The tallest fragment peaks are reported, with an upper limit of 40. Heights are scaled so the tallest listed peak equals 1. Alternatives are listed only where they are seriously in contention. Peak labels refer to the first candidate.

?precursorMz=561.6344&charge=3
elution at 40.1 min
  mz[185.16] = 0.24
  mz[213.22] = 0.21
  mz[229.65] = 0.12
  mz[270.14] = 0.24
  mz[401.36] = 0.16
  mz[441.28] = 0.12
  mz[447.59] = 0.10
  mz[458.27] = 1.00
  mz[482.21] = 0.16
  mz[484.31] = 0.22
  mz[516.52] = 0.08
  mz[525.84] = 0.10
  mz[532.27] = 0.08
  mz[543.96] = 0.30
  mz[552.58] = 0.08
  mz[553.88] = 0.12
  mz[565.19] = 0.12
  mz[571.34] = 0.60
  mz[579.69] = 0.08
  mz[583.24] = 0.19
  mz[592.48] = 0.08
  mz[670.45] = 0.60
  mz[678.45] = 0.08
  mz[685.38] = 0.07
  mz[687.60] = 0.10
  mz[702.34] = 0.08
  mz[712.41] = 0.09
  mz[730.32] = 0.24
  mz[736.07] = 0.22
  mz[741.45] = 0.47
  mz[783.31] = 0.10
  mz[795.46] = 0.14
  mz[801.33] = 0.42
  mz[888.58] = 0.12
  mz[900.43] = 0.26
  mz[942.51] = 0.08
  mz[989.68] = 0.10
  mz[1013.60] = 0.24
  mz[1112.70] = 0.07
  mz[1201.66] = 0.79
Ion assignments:
- 458.27: y3
- 229.65: y3 2+
- 571.34: y4
- 670.45: y5
- 741.45: y6
- 888.58: y7
- 989.68: y8
- 1201.66: y10
- 687.60: y11 2+
- 736.07: y12 2+
- 213.22: b2
- 482.21: b4
- 795.46: b7
- 942.51: b8
- 1013.60: b9
- 1112.70: b10
- 441.28: y3-NH3
- 543.96: y9-H2O 2+
- 592.48: y10-H2O 2+
- 678.45: y11-H2O 2+
- 185.16: a2
Assignment: LVPD[Carbamidomethyl]PDTFAVLPWR, probability 55%; [Carbamidomethyl]-LVPDPDTFAVLPWR, probability 30%
These differ only in where the modification sits.
Observed mass: 1681.881 Da

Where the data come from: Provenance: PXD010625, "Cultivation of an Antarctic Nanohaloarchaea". Conditions of this sample: run type: fraction series; organism: Candidatus Nanohaloarchaeum antarcticus with Halorubrum lacusprofundi (enrichment co-culture); material: cells (whole cell protein extract); extract: SDS-PAGE gel slice, in-gel trypsin digest; fraction: gel slice 52-95 kDa. The digestion used trypsin. Instrument of acquisition: Orbitrap Fusion Lumos. The fragment scans are low resolution (about ±0.5 m/z).